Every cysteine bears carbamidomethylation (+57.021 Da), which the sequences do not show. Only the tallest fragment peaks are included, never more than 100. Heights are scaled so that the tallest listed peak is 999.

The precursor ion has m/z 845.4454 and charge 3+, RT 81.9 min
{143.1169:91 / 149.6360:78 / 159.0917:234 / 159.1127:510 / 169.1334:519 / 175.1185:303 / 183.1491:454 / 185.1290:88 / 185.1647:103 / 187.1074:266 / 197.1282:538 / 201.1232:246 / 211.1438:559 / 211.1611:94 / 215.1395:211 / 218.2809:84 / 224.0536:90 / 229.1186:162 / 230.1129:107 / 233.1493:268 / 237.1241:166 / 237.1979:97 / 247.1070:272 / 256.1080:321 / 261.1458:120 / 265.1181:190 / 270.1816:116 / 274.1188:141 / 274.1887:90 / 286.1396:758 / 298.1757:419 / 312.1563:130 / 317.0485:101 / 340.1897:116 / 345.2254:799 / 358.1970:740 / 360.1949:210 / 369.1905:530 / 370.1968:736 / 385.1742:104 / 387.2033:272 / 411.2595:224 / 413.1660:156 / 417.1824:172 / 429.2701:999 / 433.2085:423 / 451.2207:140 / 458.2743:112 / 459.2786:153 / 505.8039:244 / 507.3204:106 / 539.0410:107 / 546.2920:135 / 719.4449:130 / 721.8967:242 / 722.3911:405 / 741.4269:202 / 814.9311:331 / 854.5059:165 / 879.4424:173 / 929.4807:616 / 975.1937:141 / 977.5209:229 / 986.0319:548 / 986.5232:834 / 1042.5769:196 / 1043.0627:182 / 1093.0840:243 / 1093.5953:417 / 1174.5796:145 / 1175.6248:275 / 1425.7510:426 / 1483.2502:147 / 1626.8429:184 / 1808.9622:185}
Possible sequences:
* SVYTIITQWPYGDRLPALDAVR (90%)
Precursor error: -7.3 ppm
Protein match: Ubiquitin homeostasis protein lub1 (MMYC01_204511, A0A175W6J4)
Observed mass: 2533.314 Da
Assigned peaks: internal TIIT (429.2701); y3 (345.2254); internal DAV (286.1396); y16^2 (929.4807); y17^2 (986.0319); a2 (159.1127); y13-17 (1425.7510); b4-18 (433.2085); y19^2+i (1093.5953); y14^2 (814.9311); y1 (175.1185); b2 (187.1074); y9^2 (505.8039); y19^2 (1093.0840); y13^2 (721.8967); immonium W (159.0917); y17-17^2 (977.5209); y7 (741.4269); y18^2 (1042.5769); y8 (854.5059); b4 (451.2207); b5-18 (546.2920); y2 (274.1887)

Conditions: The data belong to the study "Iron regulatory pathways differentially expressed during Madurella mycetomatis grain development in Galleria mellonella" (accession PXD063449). The sample under study is from Madurella mycetomatis. Sample conditions: strain: MM55; material: mycelia; treatment: iron limitation; time: 7 days; medium: iron-deplete yeast nitrogen base with glucose and glutamine, pH 6.5; extract: SDS lysate, FASP tryptic digest. Digestion protease: trypsin. MS instrument: Q Exactive | fragmentation: HCD.